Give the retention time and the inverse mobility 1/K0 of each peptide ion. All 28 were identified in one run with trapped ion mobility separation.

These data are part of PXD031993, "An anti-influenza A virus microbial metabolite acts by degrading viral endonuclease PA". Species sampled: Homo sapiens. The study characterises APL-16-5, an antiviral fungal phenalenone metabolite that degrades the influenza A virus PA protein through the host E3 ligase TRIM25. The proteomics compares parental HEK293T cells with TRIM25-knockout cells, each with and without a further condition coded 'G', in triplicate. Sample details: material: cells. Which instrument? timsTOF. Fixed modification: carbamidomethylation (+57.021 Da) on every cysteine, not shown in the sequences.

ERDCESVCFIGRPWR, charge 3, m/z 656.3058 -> 1/K0 0.912, RT 41.7 min
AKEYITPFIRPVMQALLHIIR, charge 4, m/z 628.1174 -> 1/K0 0.917, RT 88.2 min
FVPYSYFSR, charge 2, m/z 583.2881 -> 1/K0 0.897, RT 53.2 min
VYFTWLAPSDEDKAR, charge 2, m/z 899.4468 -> 1/K0 1.144, RT 59.8 min
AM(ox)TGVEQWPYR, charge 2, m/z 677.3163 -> 1/K0 0.952, RT 36.3 min
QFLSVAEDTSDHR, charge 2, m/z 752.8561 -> 1/K0 1.052, RT 30.3 min
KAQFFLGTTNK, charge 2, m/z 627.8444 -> 1/K0 0.955, RT 29.2 min
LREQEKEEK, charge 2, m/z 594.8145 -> 1/K0 0.918, RT 3.4 min
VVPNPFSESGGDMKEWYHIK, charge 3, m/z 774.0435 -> 1/K0 0.992, RT 59.2 min
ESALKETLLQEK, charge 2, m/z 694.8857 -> 1/K0 1.005, RT 30.4 min
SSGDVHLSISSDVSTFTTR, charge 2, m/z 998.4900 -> 1/K0 1.167, RT 50.3 min
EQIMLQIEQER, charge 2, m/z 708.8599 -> 1/K0 1.006, RT 47.7 min
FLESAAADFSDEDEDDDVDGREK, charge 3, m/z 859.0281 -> 1/K0 0.973, RT 43.1 min
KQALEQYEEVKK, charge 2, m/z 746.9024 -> 1/K0 0.999, RT 11.9 min
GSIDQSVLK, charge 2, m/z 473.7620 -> 1/K0 0.812, RT 24.3 min
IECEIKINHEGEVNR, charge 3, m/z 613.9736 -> 1/K0 0.862, RT 19.0 min
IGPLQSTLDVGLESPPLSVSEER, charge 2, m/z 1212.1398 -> 1/K0 1.298, RT 77.5 min
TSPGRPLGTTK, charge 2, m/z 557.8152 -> 1/K0 0.908, RT 7.6 min
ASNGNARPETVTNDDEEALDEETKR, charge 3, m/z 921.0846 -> 1/K0 1.065, RT 23.8 min
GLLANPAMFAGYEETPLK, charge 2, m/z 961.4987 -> 1/K0 1.164, RT 76.3 min
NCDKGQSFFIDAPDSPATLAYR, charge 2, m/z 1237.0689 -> 1/K0 1.311, RT 61.0 min
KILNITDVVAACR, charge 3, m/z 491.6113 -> 1/K0 0.807, RT 50.4 min
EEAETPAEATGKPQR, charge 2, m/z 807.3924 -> 1/K0 1.026, RT 8.1 min
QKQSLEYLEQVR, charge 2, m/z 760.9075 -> 1/K0 1.029, RT 32.9 min
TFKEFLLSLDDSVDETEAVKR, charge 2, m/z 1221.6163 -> 1/K0 1.301, RT 71.5 min
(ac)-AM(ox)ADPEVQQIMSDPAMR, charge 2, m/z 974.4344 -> 1/K0 1.152, RT 40.7 min
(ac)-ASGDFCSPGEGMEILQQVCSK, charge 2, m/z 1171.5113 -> 1/K0 1.272, RT 78.7 min
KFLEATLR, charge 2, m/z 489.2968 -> 1/K0 0.851, RT 26.6 min